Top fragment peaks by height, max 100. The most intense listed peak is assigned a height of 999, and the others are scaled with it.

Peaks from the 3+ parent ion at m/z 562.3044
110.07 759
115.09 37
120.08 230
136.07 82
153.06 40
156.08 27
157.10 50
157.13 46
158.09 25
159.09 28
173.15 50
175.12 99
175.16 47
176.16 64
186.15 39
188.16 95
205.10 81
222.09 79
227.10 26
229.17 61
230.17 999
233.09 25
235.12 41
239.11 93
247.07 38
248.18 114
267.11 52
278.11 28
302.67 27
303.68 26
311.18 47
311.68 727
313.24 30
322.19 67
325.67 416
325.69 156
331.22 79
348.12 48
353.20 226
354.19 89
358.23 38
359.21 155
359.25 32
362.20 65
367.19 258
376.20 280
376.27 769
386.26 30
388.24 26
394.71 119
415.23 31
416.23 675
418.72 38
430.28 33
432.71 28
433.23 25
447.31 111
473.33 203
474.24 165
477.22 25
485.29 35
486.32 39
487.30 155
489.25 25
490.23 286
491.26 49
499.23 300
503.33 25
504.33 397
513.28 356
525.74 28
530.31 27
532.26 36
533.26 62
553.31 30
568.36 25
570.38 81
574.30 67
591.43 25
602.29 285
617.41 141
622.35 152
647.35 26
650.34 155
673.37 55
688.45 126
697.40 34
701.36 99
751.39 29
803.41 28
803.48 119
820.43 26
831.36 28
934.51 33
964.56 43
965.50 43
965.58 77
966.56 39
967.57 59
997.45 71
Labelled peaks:
376.27 → y1+
504.33 → y2+
617.41 → y3+
688.45 → y4+
803.48 → y5+
934.51 → y6+
359.21 → b1+
416.23 → b2+
513.28 → b3+
650.34 → b4+
325.67 → b4++
751.39 → b5+
376.20 → b5++
997.45 → b7+
499.23 → b7++
359.25 → y1-NH3+
486.32 → y2-H2O+
487.30 → y2-NH3+
367.19 → b5-H2O++
432.71 → b6-H2O++
490.23 → b7-H2O++
525.74 → b8-H2O++
331.22 → a1+
388.24 → a2+
485.29 → a3+
622.35 → a4+
205.10 → internal TM-CO
233.09 → internal TM
235.12 → internal PH
239.11 → internal HT
247.07 → internal MD
348.12 → internal TMD
110.07 → H immonium
230.17 → cleaved tag
First choice: [TMT6plex]-EGPHTMDAIQK[TMT6plex]
Confidence: almost certain, 99%
Molecular formula: C67[13C]8H123N17[15N]2O22S; Calculated monoisotopic mass: 1683.9020 Da; Bond coverage: 10 of 10; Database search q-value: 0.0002; Observed mass: 1683.891 Da

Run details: Proteolytic enzyme: trypsin. Precursors were fragmented using HCD.